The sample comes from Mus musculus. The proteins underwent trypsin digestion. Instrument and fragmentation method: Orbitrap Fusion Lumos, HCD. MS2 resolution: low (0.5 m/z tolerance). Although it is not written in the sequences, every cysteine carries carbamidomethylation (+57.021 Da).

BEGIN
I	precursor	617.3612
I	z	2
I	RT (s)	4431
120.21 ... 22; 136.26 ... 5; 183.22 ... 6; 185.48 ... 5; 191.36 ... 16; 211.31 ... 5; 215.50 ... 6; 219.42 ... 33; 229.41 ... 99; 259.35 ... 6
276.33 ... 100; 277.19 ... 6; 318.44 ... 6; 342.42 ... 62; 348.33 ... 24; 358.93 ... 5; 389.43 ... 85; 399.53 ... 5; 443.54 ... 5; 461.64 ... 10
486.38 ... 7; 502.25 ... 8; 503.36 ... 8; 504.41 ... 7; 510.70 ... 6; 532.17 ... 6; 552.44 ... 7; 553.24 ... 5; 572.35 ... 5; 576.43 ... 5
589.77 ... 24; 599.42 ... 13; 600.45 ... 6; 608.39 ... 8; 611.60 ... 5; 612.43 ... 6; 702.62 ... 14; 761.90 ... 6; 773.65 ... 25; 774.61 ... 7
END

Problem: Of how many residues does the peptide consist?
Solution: 11 residues in total.

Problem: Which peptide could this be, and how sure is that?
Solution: FAEIALSLLEK - 99%

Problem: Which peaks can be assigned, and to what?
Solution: 276.33 = y2, 389.43 = y3, 219.42 = b2, 773.65 = y7, 589.77 = y5, 348.33 = b3, 191.36 = a2, 702.62 = y6, 461.64 = b4, 608.39 = parent-H2O++, 774.61 = y7 isotope, 259.35 = y2-NH3, 443.54 = b4-H2O

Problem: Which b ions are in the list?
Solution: b2, b3 and b4.